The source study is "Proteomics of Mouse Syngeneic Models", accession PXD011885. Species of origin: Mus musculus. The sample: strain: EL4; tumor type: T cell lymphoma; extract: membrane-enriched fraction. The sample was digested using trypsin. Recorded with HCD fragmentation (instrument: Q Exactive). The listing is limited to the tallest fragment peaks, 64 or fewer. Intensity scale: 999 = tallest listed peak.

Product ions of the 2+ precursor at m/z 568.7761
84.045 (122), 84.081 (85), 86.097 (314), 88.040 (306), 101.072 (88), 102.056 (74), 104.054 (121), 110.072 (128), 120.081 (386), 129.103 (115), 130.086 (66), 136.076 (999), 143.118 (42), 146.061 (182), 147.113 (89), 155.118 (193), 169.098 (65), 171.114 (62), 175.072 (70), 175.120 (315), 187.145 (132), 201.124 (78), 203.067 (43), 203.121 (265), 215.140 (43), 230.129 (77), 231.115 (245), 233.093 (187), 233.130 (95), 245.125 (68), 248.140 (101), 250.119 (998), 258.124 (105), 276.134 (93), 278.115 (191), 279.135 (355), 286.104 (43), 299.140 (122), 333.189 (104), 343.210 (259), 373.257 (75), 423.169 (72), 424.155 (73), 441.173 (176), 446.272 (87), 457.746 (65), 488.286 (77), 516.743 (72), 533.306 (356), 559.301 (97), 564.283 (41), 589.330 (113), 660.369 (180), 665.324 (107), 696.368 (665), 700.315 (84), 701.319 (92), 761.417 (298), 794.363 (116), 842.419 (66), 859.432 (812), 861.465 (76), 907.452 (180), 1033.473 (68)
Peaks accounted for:
immonium L/I 86.097
immonium Y 136.076
y1 175.120
internal SL 201.124
y2-NH3 245.125
a2 250.119
b2 278.115
y3 333.189
b3-H2O 423.169
b3-NH3 424.155
b3 441.173
y4 446.272
y5 533.306
y6 696.368
y7 859.432
Matches:
* NYYYSLASR	very high, 99%
Elemental formula: C52H73N13O16; Calculated mass: 1135.5298 Da; Protein's organism: Mus musculus; Neutral mass: 1135.538 Da; Order not shown by the fragments: N1-Y2, A7-S8
Probable co-eluting peptide: QFVTATDVVR [z=2] - b2 276.134, y3 373.257, y4 488.286, y5 589.330, y6 660.369, y7 761.417